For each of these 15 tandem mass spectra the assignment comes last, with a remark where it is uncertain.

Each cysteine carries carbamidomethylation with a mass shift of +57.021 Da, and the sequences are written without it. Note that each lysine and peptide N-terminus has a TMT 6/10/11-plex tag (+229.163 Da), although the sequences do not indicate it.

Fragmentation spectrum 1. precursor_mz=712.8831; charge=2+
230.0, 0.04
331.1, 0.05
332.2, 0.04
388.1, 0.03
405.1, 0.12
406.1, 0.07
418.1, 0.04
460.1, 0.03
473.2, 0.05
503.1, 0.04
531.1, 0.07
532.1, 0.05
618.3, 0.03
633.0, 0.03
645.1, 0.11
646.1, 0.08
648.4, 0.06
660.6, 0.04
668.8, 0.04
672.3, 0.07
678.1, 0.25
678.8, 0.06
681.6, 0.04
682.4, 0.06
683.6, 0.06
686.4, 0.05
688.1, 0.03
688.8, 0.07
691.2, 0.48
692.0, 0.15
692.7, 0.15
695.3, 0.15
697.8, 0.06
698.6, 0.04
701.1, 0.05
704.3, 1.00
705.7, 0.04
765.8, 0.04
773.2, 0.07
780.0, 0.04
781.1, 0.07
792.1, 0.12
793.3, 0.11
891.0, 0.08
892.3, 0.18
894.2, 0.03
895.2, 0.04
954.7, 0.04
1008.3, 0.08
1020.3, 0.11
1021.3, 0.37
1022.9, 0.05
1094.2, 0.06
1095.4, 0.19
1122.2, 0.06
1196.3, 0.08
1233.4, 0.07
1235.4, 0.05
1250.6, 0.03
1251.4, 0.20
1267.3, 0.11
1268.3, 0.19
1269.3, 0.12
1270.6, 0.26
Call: TSLNFVETER
Assignment confidence: firm, 99%
Assignments: 331.1 is b1, 405.1 is y3, 418.1 is b2, 503.1 is a3, 531.1 is b3, 633.0 is y5, 645.1 is b4, 780.0 is y6, 792.1 is b5, 891.0 is b6, 894.2 is y7, 1020.3 is b7, 1094.2 is y9, 1233.4 is b9-NH3

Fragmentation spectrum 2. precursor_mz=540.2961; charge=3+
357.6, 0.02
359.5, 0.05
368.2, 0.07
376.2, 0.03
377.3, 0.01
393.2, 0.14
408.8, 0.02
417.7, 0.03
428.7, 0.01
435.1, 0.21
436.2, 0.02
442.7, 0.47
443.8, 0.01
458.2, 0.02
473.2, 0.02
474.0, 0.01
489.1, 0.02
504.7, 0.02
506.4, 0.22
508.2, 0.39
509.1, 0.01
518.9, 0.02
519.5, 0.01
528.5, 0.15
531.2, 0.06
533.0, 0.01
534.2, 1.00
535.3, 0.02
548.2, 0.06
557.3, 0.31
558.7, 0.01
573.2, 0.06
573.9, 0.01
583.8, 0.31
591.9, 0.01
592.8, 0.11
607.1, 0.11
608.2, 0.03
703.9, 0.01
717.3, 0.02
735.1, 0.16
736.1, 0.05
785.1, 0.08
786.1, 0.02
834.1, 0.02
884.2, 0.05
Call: QVEQAVQTAPYR
Assignment confidence: good, 90%
Assignments: 368.2 is y6^2, 393.2 is b5^2, 417.7 is y7^2, 435.1 is y3, 436.2 is y3 13C, 442.7 is b6^2, 489.1 is y4-NH3, 506.4 is b7^2 or y4, 508.2 is y9-H2O^2, 534.2 is precursor-H2O^3, 548.2 is b8-H2O^2, 557.3 is b8^2, 583.8 is b9-H2O^2, 592.8 is b9^2, 607.1 is y5, 608.2 is y5 13C, 735.1 is y6, 736.1 is y6 13C, 785.1 is b5, 786.1 is b5 13C, 884.2 is b6

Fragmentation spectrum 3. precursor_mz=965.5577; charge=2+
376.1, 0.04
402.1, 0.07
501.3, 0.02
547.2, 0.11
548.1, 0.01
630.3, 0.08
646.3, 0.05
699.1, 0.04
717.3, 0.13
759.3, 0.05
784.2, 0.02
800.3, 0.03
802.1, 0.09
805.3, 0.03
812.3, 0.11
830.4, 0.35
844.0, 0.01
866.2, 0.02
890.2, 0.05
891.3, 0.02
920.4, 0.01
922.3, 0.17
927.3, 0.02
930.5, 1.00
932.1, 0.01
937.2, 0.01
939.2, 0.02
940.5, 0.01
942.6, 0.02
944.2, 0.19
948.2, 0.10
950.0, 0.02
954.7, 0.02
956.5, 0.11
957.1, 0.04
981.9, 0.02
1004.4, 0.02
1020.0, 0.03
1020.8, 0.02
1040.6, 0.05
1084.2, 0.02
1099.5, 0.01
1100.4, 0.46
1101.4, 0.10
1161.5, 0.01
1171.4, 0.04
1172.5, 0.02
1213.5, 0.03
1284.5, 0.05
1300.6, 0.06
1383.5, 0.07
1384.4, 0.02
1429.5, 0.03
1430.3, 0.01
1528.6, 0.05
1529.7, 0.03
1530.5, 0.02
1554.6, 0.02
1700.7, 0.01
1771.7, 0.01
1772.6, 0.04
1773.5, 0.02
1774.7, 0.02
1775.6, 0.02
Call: GDVESIPIMLVGNK
Assignment confidence: firm, 99%
Assignments: 376.1 is y1, 402.1 is b2, 547.2 is y3, 548.1 is y3 13C, 630.3 is b4, 646.3 is y4, 699.1 is b5-H2O, 717.3 is b5, 759.3 is y5, 802.1 is a6, 812.3 is b6-H2O, 830.4 is b6, 890.2 is y6, 891.3 is y6 13C, 927.3 is b7, 956.5 is precursor-H2O^2, 1040.6 is b8, 1100.4 is y8, 1101.4 is y8 13C, 1171.4 is b9, 1172.5 is b9 13C, 1213.5 is y9, 1284.5 is b10, 1300.6 is y10, 1383.5 is b11, 1384.4 is b11 13C, 1429.5 is y11, 1430.3 is y11 13C, 1528.6 is y12, 1529.7 is y12 13C

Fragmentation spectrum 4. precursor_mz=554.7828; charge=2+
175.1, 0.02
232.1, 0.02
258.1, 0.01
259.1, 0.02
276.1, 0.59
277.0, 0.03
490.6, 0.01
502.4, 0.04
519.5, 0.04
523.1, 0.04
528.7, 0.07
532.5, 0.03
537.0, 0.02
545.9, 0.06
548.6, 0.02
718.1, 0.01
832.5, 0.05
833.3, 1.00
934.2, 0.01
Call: STNWDTR
Assignment confidence: good, 95%
Assignments: 175.1 is y1, 258.1 is y2-H2O, 259.1 is y2-NH3, 276.1 is y2, 545.9 is precursor-H2O^2, 833.3 is b5

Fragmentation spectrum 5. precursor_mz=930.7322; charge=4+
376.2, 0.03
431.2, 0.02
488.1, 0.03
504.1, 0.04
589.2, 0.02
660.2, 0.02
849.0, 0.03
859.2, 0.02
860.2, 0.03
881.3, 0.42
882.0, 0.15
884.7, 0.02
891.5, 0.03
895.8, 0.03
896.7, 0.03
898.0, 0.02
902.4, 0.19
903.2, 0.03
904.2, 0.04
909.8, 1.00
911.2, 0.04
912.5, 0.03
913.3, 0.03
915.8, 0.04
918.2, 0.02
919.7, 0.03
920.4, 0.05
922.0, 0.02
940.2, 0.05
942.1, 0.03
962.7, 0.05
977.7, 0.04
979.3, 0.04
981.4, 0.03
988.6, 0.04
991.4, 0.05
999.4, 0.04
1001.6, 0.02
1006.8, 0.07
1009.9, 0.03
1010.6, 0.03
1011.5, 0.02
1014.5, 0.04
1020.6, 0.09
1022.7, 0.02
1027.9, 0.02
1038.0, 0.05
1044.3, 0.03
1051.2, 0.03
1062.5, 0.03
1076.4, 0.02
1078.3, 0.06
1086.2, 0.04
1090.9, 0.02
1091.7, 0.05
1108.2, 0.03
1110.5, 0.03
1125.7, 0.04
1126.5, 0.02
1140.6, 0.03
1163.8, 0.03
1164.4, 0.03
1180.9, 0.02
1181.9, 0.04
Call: IYEETLNILLYEAQDGRGPDNALLEATGGAAGR
Assignment confidence: good, 90%
Assignments: 431.2 is y5, 589.2 is y7, 902.4 is y10

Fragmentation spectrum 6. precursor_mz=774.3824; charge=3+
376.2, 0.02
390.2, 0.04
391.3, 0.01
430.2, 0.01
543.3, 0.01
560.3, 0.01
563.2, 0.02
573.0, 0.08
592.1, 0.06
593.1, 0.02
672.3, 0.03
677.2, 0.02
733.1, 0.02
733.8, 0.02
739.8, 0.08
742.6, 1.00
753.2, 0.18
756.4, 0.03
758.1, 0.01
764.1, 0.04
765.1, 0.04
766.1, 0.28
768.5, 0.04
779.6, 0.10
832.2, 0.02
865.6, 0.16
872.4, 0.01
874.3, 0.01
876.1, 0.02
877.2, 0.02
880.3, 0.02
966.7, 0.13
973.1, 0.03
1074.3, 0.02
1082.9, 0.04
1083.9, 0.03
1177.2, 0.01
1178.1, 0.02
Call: FGEAVVVGRPGSGDGDSDQSR
Assignment confidence: good, 90%
Assignments: 390.2 is y3, 391.3 is y3 13C, 573.0 is b9^2, 592.1 is y5, 593.1 is y5 13C, 764.1 is y7, 768.5 is precursor-H2O^3, 779.6 is b14^2, 832.2 is b6, 865.6 is b16^2, 966.7 is b18^2, 973.1 is y20^2

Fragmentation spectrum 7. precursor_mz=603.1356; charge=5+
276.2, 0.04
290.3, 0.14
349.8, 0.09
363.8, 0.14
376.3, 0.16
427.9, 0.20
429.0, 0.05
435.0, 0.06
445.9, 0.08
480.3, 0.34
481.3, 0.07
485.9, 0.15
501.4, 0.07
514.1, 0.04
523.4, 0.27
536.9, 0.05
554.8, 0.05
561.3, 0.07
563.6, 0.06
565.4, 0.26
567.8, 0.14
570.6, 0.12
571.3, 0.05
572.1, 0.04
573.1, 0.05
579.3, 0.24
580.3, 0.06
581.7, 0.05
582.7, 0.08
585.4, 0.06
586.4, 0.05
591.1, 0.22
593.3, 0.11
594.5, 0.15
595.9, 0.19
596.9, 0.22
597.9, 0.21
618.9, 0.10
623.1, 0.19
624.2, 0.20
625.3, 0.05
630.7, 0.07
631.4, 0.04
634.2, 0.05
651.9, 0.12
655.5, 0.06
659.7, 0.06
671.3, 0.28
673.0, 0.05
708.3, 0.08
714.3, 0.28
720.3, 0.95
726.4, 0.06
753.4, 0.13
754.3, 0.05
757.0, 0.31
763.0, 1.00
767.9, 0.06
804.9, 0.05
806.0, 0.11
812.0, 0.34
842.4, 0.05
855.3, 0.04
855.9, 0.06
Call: IHVFQFARPPGETPTLTHETFK
Assignment confidence: firm, 99%
Assignments: 290.3 is b3^2, 363.8 is b4^2, 376.3 is y1, 427.9 is b5^2, 480.3 is b2, 481.3 is b2 13C, 523.4 is y2, 579.3 is b3, 580.3 is b3 13C, 624.2 is y3, 625.3 is y3 13C, 651.9 is y9^2, 671.3 is y16^3, 720.3 is y17^3, 726.4 is b4, 753.4 is y4, 754.3 is y4 13C, 763.0 is y18^3, 812.0 is y19^3

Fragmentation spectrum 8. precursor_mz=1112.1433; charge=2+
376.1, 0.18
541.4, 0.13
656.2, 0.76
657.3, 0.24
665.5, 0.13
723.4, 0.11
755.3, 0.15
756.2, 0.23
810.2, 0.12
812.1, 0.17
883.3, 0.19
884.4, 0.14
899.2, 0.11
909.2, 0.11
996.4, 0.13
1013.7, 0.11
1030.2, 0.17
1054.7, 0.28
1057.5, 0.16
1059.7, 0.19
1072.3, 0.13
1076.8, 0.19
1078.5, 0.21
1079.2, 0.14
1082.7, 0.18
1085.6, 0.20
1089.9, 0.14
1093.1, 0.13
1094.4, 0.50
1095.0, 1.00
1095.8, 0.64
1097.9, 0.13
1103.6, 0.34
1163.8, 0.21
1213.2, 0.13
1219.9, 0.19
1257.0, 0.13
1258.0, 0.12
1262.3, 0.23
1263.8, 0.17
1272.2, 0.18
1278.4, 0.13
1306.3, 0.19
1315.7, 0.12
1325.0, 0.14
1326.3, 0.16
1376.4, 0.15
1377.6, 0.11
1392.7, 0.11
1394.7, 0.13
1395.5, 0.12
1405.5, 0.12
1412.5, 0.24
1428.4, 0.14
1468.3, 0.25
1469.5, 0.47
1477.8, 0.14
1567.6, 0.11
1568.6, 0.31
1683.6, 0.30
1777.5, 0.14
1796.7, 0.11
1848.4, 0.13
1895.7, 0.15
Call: VVLDVGSGTGILSMFAAK
Assignment confidence: firm, 99%
Assignments: 376.1 is y1, 541.4 is b3, 656.2 is b4, 657.3 is b4 13C, 665.5 is y4, 755.3 is b5, 883.3 is y6, 884.4 is y6 13C, 899.2 is b7, 996.4 is y7, 1057.5 is b9, 1567.6 is y14

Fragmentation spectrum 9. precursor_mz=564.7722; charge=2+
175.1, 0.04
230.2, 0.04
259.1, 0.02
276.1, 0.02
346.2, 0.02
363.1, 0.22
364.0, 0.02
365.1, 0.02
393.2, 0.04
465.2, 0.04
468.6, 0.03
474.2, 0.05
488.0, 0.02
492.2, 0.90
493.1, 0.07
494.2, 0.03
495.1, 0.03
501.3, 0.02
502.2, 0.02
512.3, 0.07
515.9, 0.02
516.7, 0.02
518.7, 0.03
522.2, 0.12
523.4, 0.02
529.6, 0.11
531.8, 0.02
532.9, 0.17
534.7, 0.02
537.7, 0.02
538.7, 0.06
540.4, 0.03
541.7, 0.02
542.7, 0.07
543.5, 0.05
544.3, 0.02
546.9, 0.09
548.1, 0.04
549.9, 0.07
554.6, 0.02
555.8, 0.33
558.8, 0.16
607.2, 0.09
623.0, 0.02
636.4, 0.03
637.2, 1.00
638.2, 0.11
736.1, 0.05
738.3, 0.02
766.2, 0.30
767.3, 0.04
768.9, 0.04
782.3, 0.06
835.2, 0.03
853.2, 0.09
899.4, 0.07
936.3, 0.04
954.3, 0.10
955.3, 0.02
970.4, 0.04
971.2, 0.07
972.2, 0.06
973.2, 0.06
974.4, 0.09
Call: YEDESTR
Assignment confidence: firm, 99%
Assignments: 175.1 is y1, 276.1 is y2, 363.1 is y3, 364.0 is y3 13C, 393.2 is b1, 474.2 is y4-H2O, 492.2 is y4, 493.1 is y4 13C, 522.2 is b2, 555.8 is precursor-H2O^2, 607.2 is y5, 637.2 is b3, 638.2 is b3 13C, 736.1 is y6, 738.3 is a4, 766.2 is b4, 767.3 is b4 13C, 853.2 is b5, 936.3 is b6-H2O, 954.3 is b6, 955.3 is b6 13C

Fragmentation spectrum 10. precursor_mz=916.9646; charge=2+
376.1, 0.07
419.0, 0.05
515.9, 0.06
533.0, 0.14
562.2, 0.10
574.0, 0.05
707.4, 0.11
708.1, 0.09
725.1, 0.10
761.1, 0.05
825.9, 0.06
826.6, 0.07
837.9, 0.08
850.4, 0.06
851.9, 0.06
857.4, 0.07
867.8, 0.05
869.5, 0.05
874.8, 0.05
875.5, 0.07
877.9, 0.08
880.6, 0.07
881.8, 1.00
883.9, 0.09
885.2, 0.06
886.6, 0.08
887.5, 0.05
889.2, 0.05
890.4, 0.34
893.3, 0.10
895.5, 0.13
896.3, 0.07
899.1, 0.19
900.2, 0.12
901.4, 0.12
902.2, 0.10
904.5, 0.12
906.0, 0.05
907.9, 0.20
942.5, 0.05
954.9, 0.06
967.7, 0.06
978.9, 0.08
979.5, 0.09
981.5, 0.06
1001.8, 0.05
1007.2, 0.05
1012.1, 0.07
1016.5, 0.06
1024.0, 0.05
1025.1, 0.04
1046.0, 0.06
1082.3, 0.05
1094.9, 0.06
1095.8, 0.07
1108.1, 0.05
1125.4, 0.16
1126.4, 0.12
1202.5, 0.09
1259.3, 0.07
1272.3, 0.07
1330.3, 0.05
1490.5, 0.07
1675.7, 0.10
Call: LCASCWTYWK
Assignment confidence: good, 90%
Assignments: 376.1 is y1, 562.2 is y2, 707.4 is y3-H2O, 826.6 is y4, 907.9 is precursor-H2O^2, 979.5 is a6

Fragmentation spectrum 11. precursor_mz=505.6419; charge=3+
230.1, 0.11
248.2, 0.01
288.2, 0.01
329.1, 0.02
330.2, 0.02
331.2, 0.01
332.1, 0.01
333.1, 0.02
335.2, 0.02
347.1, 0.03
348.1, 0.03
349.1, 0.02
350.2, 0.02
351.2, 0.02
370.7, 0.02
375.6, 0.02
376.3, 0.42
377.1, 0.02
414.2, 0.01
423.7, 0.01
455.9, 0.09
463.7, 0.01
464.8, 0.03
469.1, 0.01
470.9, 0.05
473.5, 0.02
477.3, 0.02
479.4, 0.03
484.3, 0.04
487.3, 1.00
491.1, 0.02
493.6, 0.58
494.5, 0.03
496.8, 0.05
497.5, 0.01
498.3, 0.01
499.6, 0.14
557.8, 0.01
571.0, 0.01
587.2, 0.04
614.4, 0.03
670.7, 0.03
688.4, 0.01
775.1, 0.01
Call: VIVQASTGELLR
Assignment confidence: firm, 99%
Assignments: 455.9 is b7-H2O^2, 464.8 is b7^2, 484.3 is b8-H2O^2, 487.3 is y9^2, 493.6 is b8^2, 499.6 is precursor-H2O^3, 587.2 is y5, 614.4 is b10^2

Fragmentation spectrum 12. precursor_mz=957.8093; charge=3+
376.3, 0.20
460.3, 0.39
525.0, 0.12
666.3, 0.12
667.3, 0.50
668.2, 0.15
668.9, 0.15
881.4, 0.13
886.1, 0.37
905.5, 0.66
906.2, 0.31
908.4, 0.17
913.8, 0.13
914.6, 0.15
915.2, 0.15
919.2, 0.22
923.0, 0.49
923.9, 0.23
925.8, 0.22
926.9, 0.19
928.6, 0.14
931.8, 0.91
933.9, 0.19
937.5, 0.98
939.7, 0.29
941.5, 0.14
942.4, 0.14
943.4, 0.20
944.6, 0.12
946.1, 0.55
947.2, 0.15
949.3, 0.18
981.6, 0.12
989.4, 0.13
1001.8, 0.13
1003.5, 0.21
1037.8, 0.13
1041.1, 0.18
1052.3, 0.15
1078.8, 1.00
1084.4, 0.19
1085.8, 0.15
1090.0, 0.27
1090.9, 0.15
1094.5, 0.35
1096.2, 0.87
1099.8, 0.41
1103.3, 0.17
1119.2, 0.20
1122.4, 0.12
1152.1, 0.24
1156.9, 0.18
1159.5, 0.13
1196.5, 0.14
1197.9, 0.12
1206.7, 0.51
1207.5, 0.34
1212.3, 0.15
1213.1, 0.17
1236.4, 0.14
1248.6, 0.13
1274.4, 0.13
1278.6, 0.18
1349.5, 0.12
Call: ETLAYLSSLEEEGTMENADVTALR
Assignment confidence: tentative, 60%
Assignments: 460.3 is y4 or b2, 989.4 is b7-H2O, 1094.5 is b8, 1099.8 is b18^2, 1156.9 is b19^2, 1206.7 is y22^2 or b20^2, 1349.5 is b23^2

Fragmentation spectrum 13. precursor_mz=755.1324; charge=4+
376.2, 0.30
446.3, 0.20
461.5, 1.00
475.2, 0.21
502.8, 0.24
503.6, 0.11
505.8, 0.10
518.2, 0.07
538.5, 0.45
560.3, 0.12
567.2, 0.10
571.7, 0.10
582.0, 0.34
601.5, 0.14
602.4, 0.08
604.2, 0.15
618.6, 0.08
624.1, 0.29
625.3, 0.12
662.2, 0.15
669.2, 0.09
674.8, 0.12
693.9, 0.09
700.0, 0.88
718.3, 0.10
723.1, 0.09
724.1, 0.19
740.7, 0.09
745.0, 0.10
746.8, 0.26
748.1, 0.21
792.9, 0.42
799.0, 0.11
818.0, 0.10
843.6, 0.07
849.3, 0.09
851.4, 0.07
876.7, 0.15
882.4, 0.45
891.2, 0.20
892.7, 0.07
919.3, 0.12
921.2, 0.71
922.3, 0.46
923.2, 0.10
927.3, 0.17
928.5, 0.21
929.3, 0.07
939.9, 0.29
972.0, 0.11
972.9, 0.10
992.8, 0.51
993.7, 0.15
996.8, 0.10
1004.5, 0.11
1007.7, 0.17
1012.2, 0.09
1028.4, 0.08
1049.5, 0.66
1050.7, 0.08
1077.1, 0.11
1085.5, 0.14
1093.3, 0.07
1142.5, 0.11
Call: TTFVNVIASGQFNEDMIPTVGFNMR
Assignment confidence: good, 90%
Assignments: 518.2 is y9^2, 567.2 is y4, 582.0 is b9^2, 624.1 is y5, 625.3 is y5 13C, 723.1 is y6, 891.2 is b6, 921.2 is y8, 922.3 is y8 13C, 928.5 is y16^2, 972.0 is y17^2, 992.8 is b16^2, 1004.5 is b7, 1007.7 is y18^2

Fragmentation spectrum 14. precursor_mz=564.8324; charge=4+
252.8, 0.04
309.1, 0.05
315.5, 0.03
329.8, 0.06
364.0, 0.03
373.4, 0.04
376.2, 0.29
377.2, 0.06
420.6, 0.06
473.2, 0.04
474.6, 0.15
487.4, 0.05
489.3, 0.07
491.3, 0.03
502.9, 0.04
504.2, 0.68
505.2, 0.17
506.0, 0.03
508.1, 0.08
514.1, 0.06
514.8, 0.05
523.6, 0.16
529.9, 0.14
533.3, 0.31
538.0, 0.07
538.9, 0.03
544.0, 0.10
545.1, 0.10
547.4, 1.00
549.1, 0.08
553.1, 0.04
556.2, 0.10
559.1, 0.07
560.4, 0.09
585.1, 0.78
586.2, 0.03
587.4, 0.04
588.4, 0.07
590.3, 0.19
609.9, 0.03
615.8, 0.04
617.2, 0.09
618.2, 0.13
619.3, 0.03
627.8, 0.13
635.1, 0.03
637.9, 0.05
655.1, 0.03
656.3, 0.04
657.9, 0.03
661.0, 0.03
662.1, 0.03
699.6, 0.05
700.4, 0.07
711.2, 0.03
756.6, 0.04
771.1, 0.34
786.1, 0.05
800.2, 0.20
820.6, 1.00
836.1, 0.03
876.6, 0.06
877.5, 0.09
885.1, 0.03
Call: SNNISISERPVNVLQK
Assignment confidence: firm, 99%
Assignments: 376.2 is y1, 377.2 is y1 13C, 504.2 is y2, 505.2 is y2 13C, 560.4 is precursor-H2O^4, 617.2 is y3, 771.1 is b12^2, 800.2 is y12^2, 820.6 is b13^2, 877.5 is b14^2

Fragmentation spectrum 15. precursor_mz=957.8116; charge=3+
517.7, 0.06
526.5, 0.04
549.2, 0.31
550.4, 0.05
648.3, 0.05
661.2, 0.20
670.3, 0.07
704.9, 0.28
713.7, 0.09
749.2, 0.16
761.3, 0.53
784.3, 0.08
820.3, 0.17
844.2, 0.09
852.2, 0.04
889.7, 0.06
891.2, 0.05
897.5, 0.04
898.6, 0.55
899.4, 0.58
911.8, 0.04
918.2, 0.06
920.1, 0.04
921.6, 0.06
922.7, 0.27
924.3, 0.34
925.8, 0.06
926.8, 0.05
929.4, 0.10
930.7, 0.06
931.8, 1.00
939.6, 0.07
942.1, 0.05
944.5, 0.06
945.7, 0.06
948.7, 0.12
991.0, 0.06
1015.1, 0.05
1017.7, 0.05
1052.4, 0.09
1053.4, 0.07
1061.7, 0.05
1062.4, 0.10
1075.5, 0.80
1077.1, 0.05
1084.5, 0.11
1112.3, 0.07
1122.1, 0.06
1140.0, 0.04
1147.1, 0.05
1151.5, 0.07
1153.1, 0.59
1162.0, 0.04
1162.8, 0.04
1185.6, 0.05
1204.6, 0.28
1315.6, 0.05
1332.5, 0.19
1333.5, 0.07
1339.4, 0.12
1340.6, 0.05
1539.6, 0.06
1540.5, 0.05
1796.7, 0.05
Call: SQMEFSISSLSIQEPSAATVTSDAR
Assignment confidence: firm, 99%
Assignments: 549.2 is y5, 550.4 is y5 13C, 648.3 is y6, 713.7 is b11^2, 749.2 is y7, 761.3 is b12-H2O^2, 820.3 is y8, 852.2 is b5, 891.2 is y9, 899.4 is b14^2, 991.0 is b16^2, 1052.4 is b7, 1053.4 is b7 13C, 1062.4 is b18^2, 1075.5 is y11, 1084.5 is y21^2, 1153.1 is b20-H2O^2, 1162.0 is b20^2, 1204.6 is y12, 1332.5 is y13, 1333.5 is y13 13C, 1339.4 is b10, 1340.6 is b10 13C, 1539.6 is b12, 1540.5 is b12 13C, 1796.7 is b14

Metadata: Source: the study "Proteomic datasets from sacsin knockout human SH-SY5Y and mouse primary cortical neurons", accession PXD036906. The sample is from Mus musculus. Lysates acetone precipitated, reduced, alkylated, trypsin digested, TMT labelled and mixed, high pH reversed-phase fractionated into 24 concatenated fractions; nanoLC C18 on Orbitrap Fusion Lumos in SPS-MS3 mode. Digest: trypsin. Fragment ions were generated by CID. Fragment masses are of low resolution, good to about 0.5 m/z.